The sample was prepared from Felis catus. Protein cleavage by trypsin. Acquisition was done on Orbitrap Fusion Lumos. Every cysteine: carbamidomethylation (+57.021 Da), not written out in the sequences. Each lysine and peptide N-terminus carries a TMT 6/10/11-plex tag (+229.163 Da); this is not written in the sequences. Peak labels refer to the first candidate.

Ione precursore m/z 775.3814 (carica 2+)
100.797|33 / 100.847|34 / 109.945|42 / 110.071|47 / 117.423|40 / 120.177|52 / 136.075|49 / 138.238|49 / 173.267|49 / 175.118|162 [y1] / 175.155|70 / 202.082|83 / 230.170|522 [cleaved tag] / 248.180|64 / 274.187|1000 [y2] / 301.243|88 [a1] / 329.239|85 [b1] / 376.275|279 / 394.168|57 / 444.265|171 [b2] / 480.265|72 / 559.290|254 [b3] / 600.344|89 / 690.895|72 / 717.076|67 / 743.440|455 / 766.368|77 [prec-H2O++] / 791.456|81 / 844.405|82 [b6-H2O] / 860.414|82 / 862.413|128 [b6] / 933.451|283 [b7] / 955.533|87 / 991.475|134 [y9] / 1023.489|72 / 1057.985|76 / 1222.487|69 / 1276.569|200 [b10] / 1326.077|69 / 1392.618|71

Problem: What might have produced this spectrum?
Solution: VDDMTAAPMDVR [99%]